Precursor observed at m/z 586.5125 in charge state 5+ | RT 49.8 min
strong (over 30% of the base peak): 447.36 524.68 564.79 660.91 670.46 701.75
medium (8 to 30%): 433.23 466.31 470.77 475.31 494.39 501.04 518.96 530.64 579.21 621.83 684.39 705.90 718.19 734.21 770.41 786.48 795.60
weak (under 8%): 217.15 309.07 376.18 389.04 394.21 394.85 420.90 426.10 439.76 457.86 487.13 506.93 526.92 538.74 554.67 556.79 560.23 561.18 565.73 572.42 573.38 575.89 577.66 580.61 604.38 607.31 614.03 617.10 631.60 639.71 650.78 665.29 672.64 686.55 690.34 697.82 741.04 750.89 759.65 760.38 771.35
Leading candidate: (+229.16)-ATSGAC(+57.02)TASQPQEAPPK(+229.16)PAEDK(+229.16) (confidence 99%)
Mods: a TMT 6/10/11-plex tag on the N-terminus, carbamidomethylation on C6, a TMT 6/10/11-plex tag on K17 and a TMT 6/10/11-plex tag on K22
Chemical formula: C116[13C]12H209N30[15N]3O42S
Calculated monoisotopic mass: 2927.5267 Da
Mass error: -0.2 ppm
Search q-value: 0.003
Species: Mus musculus
Observed mass: 2927.526 Da
Order taken from the database: A1-C6, Q10-E13, P16-D21
Annotated peaks:
ion	m/z
y1+	376.18
b8++	475.31
b9++	518.96
y7++	621.83
y14+++	660.91
y8++	670.46
y15+++	684.39
y9++	705.90
y16+++	718.19
y5-H2O+ or y10++	770.41
b14-H2O++	786.48
b14++	795.60

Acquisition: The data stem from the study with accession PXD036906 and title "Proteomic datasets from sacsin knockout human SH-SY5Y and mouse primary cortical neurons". The biological material was derived from Mus musculus. The protein sample was treated with trypsin for digestion. The fragmentation method was CID. Fragment m/z values are accurate only to about 0.5.